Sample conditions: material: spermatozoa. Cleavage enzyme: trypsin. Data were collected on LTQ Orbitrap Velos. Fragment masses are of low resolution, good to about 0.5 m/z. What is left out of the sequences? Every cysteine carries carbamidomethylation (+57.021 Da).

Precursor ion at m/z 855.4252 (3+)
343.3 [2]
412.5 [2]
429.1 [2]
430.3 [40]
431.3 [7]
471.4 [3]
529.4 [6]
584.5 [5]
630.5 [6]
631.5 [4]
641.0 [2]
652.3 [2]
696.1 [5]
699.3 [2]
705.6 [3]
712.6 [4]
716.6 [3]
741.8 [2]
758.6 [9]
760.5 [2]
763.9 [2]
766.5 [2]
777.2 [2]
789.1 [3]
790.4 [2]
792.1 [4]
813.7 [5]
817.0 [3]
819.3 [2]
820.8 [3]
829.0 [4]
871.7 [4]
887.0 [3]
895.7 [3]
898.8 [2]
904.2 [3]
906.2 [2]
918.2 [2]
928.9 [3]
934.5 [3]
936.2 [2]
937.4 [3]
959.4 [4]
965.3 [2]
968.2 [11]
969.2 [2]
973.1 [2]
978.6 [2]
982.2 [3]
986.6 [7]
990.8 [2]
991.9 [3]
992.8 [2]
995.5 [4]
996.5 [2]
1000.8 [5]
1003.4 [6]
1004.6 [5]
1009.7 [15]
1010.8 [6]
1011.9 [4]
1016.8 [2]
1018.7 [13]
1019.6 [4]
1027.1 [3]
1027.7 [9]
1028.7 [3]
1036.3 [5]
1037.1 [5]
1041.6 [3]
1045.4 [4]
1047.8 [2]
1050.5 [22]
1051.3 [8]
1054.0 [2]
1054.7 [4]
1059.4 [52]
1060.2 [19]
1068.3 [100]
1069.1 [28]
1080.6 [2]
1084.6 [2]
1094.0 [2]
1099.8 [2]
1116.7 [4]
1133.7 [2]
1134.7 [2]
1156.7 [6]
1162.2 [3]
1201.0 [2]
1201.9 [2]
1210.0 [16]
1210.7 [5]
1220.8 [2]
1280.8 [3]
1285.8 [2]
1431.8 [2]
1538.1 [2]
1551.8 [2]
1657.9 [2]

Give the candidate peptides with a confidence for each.
NKVEIQTDVEQM[+15.9949]M[+15.9949]DLQTVPSVK (very strong, 99%)

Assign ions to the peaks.
mz,ion
1068.3,b18^2+
1059.4,b18-H2O^2+
430.3,y4
1210.0,b21^2+
1009.7,b9-H2O or b17-H2O^2+
1018.7,b17^2+
968.2,b16^2+
758.6,y7
1027.7,b9
431.3,y4 M+1
1156.7,b10
630.5,y6
529.4,y5
813.7,b7
584.5,b5
712.6,b6
871.7,y8
471.4,b4
716.6,b12^2+
1028.7,b9 M+1
1280.8,y11
904.2,b15^2+
641.0,y11^2+
819.3,y14^2+
1047.8,y18^2+
1133.7,y10
1431.8,b12